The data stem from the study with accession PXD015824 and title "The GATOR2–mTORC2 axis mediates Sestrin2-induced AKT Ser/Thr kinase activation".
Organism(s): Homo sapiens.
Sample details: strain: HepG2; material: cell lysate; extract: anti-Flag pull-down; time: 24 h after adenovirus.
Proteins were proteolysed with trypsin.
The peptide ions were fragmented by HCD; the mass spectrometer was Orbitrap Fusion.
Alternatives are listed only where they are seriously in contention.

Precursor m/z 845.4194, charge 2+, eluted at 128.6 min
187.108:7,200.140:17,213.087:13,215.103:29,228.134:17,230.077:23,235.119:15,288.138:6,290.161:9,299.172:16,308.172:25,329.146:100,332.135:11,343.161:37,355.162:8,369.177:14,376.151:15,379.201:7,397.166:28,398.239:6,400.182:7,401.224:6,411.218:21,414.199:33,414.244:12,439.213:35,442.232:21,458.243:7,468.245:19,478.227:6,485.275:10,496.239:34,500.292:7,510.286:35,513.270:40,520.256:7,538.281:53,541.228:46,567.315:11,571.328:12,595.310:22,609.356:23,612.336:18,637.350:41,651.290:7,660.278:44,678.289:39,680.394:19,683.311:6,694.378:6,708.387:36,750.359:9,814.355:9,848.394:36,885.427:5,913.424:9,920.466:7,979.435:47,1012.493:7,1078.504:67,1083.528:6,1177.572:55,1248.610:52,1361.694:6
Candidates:
1. VDNLAVVMGLHPDYF [very high]
PTMs: none | Molecular formula: C78H116N18O22S | Monoisotopic mass: 1688.8232 Da | Precursor error: +0.6 ppm | Matched intensity: 67% | Cleavages seen: 10 of 14 | From protein: Sestrin-2 (SESN2, P58004) | Species: Homo sapiens | Precursor neutral mass: 1688.824 Da | Order taken from the database: V1-D2, G9-L10, P12-D13, Y14-F15
Fragment assignments:
- a2, 187.108
- int NL-28, 200.140
- int PD, 213.087
- b2, 215.103
- int NL, 228.134
- int DN, 230.077
- int HP, 235.119
- int VMG, 288.138
- int NLA, 299.172
- int GLH, 308.172
- b3, 329.146
- int DNL, 343.161
- int PDY, 376.151
- int NLAV, 398.239
- int AVVM, 401.224
- int DNLA, 414.199
- int MGLH, 439.213
- b4, 442.232
- a5, 485.275
- b5-17, 496.239
- b5, 513.270
- y4, 541.228
- b6-17, 595.310
- b6, 612.336
- y5-18, 660.278
- y5, 678.289
- b7-17, 694.378
- y7, 848.394
- y8, 979.435
- y9, 1078.504
- y10, 1177.572
- y11, 1248.610
- b13, 1361.694